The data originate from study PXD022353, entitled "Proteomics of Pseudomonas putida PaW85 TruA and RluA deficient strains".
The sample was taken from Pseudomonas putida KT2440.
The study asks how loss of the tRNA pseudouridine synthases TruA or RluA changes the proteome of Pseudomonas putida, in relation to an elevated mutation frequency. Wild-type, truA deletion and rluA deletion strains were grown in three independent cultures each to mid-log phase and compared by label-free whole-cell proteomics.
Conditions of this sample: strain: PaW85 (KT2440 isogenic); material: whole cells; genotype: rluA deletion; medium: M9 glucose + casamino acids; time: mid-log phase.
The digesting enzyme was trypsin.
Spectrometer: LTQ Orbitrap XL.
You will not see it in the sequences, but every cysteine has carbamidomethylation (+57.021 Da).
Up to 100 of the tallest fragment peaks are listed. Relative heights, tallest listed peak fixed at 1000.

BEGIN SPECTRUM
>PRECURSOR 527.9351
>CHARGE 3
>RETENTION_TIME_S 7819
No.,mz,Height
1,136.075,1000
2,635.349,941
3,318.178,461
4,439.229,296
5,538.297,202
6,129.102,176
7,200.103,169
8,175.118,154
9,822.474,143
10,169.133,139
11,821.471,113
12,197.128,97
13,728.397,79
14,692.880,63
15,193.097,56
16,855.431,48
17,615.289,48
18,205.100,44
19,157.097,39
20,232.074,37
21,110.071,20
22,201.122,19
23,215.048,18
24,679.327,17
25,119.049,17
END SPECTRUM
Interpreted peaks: 136.075 = imm(Y) | 169.133 = int. PV-CO | 175.118 = y1 | 197.128 = int. PV | 200.103 = b2 | 318.178 = y5++ | 439.229 = y3 | 538.297 = y4 | 635.349 = y5 | 855.431 = y7
Possible identities:
- AQIDGLEGYPVYTR, 60%
- AQVEGLEGYPVYTR, 30%
Neutral mass: 1580.783 Da